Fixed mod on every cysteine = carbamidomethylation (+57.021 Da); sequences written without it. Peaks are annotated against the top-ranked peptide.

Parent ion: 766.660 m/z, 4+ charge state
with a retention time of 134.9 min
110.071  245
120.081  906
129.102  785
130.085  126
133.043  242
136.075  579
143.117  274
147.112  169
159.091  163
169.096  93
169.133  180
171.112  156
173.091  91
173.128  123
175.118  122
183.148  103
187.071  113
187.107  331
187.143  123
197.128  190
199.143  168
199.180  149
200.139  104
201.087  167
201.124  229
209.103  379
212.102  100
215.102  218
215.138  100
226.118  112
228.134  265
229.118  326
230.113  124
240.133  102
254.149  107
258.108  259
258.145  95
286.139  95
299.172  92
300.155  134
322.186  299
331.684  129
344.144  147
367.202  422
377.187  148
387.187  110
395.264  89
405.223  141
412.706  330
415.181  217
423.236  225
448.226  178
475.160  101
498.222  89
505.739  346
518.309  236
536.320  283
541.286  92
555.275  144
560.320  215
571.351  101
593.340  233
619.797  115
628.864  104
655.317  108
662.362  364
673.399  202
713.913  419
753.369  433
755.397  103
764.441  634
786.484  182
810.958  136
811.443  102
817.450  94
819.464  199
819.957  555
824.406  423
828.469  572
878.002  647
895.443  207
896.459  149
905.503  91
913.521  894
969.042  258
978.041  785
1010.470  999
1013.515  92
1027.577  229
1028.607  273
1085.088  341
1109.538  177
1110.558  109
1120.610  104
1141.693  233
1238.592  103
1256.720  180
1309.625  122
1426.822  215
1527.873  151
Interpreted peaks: {"147.112": "y1 +K", "560.320": "y4 +RQE", "673.399": "y5 +L", "786.484": "y6 +I", "1028.607": "y8 +LE", "1141.693": "y9 +L", "571.351": "y9++", "1256.720": "y10 +D", "628.864": "y10++", "1426.822": "y12 +GL", "713.913": "y12++", "1527.873": "y13 +T", "764.441": "y13++", "828.469": "y14++ +Q", "878.002": "y15++ +V", "913.521": "y16++ +A", "978.041": "y17++ +E", "1027.577": "y18++ +V", "1085.088": "y19++ +D", "1120.610": "y20++ +A", "209.103": "b2 +AH", "322.186": "b3 +I", "423.236": "b4 +T", "536.320": "b5 +L", "593.340": "b6 +G", "753.369": "b7 +C", "377.187": "b7++", "824.406": "b8 +A", "412.706": "b8++", "895.443": "b9 +A", "448.226": "b9++", "1010.470": "b10 +D", "505.739": "b10++", "1109.538": "b11 +V", "555.275": "b11++", "1238.592": "b12 +E", "619.797": "b12++", "1309.625": "b13 +A", "655.317": "b13++", "129.102": "y1-H2O", "130.085": "y1-NH3", "258.145": "y2-H2O", "387.187": "y3-NH3", "819.464": "y14-H2O++", "819.957": "y14-NH3++", "969.042": "y17-H2O++", "405.223": "b4-H2O", "518.309": "b5-H2O", "143.117": "internal-LG-CO", "171.112": "internal-LG", "173.091": "internal-EA-CO", "187.071": "internal-AD", "187.107": "internal-DV-CO", "187.143": "internal-IT-CO", "197.128": "internal-IT-H2O", "200.139": "internal-VQ-CO", "201.087": "internal-EA", "201.124": "internal-VE-CO", "212.102": "internal-QT-H2O", "215.102": "internal-DV", "215.138": "internal-IT", "228.134": "internal-VQ", "229.118": "internal-VE", "230.113": "internal-QT", "258.108": "internal-QE", "286.139": "internal-ADV", "299.172": "internal-AVQ", "300.155": "internal-VEA", "344.144": "internal-DVE", "415.181": "internal-ADVE", "110.071": "imm. H", "133.043": "imm. C(cam)"}
Likeliest peptide: AHITLGCAADVEAVQTGLDLLEILRQEK (0.99)
Mods: only the fixed ones
Theoretical neutral mass: 3062.6070 Da
Share of listed intensity explained: 79%
Protein: 2',3'-cyclic-nucleotide 3'-phosphodiesterase (CNP, P09543)
Location: 329-356
Residues the ladder does not order: A1-H2, G17-L18, L21-E22, R25-E27

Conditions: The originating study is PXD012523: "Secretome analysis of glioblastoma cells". Source organism: Homo sapiens. The study asks which proteins glioblastoma cells secrete under hypoxia in a PERK-dependent way. Conditioned serum-free media from LN308 cells were collected after 72 h under hypoxia or normoxia, with or without the PERK inhibitor GSK2606414, and analysed by label-free shotgun proteomics. Digested with trypsin. Recorded with HCD fragmentation (instrument: Q Exactive).